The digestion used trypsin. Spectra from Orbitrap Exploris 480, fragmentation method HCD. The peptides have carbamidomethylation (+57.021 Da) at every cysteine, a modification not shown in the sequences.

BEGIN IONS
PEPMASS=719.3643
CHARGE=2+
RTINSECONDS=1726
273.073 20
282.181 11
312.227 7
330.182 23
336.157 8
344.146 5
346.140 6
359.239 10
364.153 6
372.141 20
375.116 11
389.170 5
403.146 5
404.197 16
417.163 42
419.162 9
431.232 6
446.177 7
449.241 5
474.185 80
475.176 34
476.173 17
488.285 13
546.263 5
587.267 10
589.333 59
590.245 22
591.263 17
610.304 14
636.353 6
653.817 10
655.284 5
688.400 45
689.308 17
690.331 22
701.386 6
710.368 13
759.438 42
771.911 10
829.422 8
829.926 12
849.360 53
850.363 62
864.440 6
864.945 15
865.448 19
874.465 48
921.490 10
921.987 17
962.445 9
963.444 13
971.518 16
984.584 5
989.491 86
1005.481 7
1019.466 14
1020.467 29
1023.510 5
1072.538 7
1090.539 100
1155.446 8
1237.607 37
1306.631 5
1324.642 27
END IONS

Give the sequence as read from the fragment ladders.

From precursor m/z 719.3643 and charge 2+, the neutral mass comes to 1436.714 Da.

y-ion series, C-terminus onward, starting at 19.018 (water plus a proton):
y? 359.239: +340.221 = a gap that this step does not resolve
y? 488.285: +129.046 = E
y? 589.333: +101.048 = T
y? 688.400: +99.067 = V
y? 759.438: +71.038 = A
y? 874.465: +115.027 = D
y? 989.491: +115.026 = D
y? 1090.539: +101.048 = T
y? 1237.607: +147.068 = F
y? 1324.642: +87.035 = S
From the last y ion up to MH+: 113.08 = L/I

Sequence with mass gaps: LSFTDDAVTE<gap 340.221>. L is written for L/I.

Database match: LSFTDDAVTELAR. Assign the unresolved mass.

LAR accounts for the 340.221 gap (calc. 340.222).
Calculated mass 1436.715 Da; observed 1436.714 Da.

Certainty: confident, 99%
What each peak is: 330.182 [b3-H2O], 336.157 [internal SFT], 346.140 [internal FTD-H2O], 359.239 [y3], 364.153 [internal FTD], 403.146 [internal TDDA], 431.232 [b4-H2O], 449.241 [b4], 488.285 [y4], 589.333 [y5], 610.304 [y11-H2O²⁺], 653.817 [y12-H2O²⁺], 688.400 [y6], 759.438 [y7], 874.465 [y8], 989.491 [y9], 1072.538 [y10-H2O], 1090.539 [y10], 1237.607 [y11], 1306.631 [y12-H2O], 1324.642 [y12]